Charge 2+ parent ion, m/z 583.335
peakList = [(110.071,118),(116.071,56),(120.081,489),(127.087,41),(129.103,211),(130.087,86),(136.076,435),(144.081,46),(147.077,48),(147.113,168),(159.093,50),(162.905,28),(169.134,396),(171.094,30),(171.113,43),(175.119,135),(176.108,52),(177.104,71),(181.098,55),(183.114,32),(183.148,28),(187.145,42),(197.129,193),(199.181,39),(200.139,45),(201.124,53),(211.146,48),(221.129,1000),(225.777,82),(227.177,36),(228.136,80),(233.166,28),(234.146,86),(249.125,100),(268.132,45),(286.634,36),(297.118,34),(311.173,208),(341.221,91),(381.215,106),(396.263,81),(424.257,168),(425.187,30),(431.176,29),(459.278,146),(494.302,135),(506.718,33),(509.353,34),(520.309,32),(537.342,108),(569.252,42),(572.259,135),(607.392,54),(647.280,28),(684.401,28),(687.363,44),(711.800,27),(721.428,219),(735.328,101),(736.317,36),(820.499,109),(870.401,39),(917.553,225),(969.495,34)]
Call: TFPVNILFSK
Confidence in the match: 99%
Modified residues: none
Calculated monoisotopic mass: 1164.6543 Da
Matched intensity: 65%
Cleavages seen: 8 of 9
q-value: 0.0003
Measured neutral mass: 1164.655 Da
Fragment ions: imm. F 120.08; y1-H2O 129.10; y1-NH3 130.09; y1 147.11; int. PV-CO 169.13; int. PV 197.13; int. IL-CO 199.18; int. NI-CO 200.14; a2 221.13; int. IL 227.18; int. NI 228.14; y2 234.15; b2 249.13; int. PVN 311.17; int. NIL 341.22; y3 381.22; int. PVNI 424.26; y8^2 459.28; y4 494.30; int. PVNIL 537.34; y5 607.39; y6 721.43; y7 820.50; y8 917.55

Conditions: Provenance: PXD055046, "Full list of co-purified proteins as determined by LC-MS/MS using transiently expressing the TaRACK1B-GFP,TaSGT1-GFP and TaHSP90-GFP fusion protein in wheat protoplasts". The analysed material came from Triticum aestivum. Recorded for this sample: material: protoplasts; genotype: transient expression of TaSGT1-GFP; treatment: bait TaSGT1-GFP; time: 16 h after transfection; extract: immunoprecipitation eluate. The proteins had been digested by trypsin. Fragmentation mode: HCD.